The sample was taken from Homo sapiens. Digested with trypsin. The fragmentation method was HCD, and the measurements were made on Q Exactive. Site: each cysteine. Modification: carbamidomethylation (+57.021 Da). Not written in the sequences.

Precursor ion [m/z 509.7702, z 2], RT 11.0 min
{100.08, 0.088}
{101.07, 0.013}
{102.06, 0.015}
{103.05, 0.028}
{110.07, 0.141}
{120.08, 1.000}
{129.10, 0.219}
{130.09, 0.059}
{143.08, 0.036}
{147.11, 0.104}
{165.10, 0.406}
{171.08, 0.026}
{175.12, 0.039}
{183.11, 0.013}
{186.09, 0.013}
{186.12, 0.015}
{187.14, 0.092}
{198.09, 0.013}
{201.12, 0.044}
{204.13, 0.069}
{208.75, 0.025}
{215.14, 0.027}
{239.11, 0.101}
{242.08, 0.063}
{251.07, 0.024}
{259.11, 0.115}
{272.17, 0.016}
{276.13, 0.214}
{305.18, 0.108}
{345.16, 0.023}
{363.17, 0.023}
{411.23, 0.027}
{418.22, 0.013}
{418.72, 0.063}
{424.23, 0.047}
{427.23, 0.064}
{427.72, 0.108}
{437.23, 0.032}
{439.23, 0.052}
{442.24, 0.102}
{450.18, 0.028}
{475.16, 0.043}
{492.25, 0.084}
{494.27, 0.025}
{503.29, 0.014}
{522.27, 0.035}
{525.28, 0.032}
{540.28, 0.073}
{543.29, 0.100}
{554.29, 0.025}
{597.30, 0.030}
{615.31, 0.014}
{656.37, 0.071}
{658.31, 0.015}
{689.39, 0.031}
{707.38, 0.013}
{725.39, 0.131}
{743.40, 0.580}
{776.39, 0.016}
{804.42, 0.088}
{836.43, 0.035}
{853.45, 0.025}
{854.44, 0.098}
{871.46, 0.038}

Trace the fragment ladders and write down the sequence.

Precursor m/z = 509.7702, charge = 2+, neutral mass = 1017.526 Da.

Start at 19.018 (water plus a proton) and follow the y series from the C-terminus:
y1 147.11: +128.09 = K
y2 204.13: +57.02 = G
y3 305.18: +101.05 = T
y4 442.24: +137.06 = H
y5 543.29: +101.05 = T
y6 656.37: +113.08 = L/I
y7 743.40: +87.03 = S
y8 871.46: +128.06 = Q
MH+ exceeds the last y ion by 147.07, corresponding to F

Beginning at a proton (1.007), read the b ions from the N-terminus:
b2 276.13: +275.12 = tentatively F + Q, or K + M(+15.99), order unknown
b3 363.17: +87.04 = S

Assigned peptide FQSLTHTGK, theoretical mass 1017.524 Da. The mass differences alone cannot distinguish L from I.

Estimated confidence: near certain, 99%
Fragment assignments: immonium Q at 101.07; immonium H at 110.07; immonium F at 120.08; y1-H2O at 129.10; y1-NH3 at 130.09; y1 at 147.11; internal SL-H2O at 183.11; y2-H2O at 186.12; internal LT-CO at 187.14; internal SL at 201.12; y2 at 204.13; internal LT at 215.14; internal TH at 239.11; b2-NH3 at 259.11; b2 at 276.13; y3 at 305.18; b3-H2O at 345.16; b3 at 363.17; y4-H2O at 424.23; y8-H2O^2 at 427.23; y8-NH3^2 at 427.72; internal SLTH at 439.23; y4 at 442.24; y5-H2O at 525.28; y5 at 543.29; y6 at 656.37; y7-H2O at 725.39; y7 at 743.40; y8-H2O at 853.45; y8-NH3 at 854.44; y8 at 871.46